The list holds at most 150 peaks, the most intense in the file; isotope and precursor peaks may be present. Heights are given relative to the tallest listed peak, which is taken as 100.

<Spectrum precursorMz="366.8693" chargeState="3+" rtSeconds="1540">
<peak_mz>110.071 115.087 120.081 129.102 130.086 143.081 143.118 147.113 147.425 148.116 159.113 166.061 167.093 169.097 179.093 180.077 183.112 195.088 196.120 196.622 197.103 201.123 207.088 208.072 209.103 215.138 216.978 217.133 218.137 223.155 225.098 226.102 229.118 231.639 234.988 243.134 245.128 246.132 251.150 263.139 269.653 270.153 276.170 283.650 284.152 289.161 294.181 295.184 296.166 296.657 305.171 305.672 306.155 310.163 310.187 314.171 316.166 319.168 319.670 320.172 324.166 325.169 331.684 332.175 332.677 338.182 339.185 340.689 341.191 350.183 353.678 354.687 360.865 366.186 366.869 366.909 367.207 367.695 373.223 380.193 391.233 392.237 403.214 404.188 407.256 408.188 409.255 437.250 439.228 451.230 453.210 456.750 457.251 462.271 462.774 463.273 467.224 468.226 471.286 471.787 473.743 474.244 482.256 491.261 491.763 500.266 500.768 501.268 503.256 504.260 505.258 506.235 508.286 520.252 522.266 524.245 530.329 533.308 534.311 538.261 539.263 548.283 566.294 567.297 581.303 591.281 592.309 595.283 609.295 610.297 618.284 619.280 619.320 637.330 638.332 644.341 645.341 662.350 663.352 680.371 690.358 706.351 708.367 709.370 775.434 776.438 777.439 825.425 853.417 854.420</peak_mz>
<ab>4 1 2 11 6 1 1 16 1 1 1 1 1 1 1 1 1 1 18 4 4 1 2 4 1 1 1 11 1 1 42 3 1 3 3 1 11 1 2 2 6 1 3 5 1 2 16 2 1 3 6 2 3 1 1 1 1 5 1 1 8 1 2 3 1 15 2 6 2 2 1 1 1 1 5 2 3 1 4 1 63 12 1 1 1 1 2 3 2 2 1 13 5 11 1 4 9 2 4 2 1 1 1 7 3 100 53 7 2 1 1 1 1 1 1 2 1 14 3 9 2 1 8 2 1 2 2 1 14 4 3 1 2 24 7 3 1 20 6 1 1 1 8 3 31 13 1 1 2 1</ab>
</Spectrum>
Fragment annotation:
y1 +K	147.113
y2 +F	294.181
y3 +P	391.233
y3++	196.120
y4 +A	462.271
y4++	231.639
y5 +A	533.308
y6 +E	662.350
y7 +I	775.434
y8++ +H	456.750
y9++ +S	500.266
b3 +VSH	324.166
b4 +I	437.250
b5 +E	566.294
b5++	283.650
b6 +A	637.330
b6++	319.168
b7 +A	708.367
b7++	354.687
b8++ +P	403.214
y1-H2O	129.102
y1-NH3	130.086
y2-H2O	276.170
y3-H2O	373.223
y6-H2O	644.341
y9-H2O++	491.261
b2-H2O	169.097
b3-H2O	306.155
b5-H2O	548.283
b6-H2O	619.320
b6-H2O++	310.163
b7-H2O	690.358
a2	159.113
a4	409.255
a7	680.371
prec-H2O+++	360.865
prec+++	366.869
internal AA-CO	115.087
internal AA	143.081
internal SH-CO	197.103
internal SH-H2O	207.088
internal IE-CO	215.138
internal PF-CO	217.133
internal HI-CO	223.155
internal SH	225.098
internal IE	243.134
internal PF	245.128
internal HI	251.150
internal IEA	314.171
internal APF	316.166
internal SHI-H2O	320.172
internal SHI	338.182
internal HIE	380.193
internal HIEA	451.230
internal SHIE	467.224
immonium H	110.071
immonium F	120.081
y1 M+1	148.116
y3++ M+1	196.622
internal PF-CO M+1	218.137
internal SH M+1	226.102
internal PF M+1	246.132
b5++ M+1	284.152
y2 M+1	295.184
b6++ M+1	319.670
b3 M+1	325.169
internal SHI M+1	339.185
prec+++ M+1	367.207
y3 M+1	392.237
y8++ M+1	457.251
y4 M+1	463.273
internal SHIE M+1	468.226
y9-H2O++ M+1	491.763
y9++ M+1	500.768
y9++ M+2	501.268
y5 M+1	534.311
b5 M+1	567.297
b6 M+1	638.332
y6-H2O M+1	645.341
y6 M+1	663.352
b7 M+1	709.370
y7 M+1	776.438
y7 M+2	777.439
Likeliest peptide: VSHIEAAPFK
Confidence: near certain
Runners-up: none in contention
PTMs: none; Elemental formula: C51H79N13O14; Precursor error: -0.8 ppm; Intensity explained: 83%; Bond coverage: 9 of 9; Observed mass: 1097.586 Da; Residues the ladder does not order: none

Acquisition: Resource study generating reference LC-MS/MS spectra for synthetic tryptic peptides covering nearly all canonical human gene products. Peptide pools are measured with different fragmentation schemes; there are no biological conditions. Recorded for this sample: run type: standard. The spectra were recorded with HCD fragmentation. Source: synthetic peptides.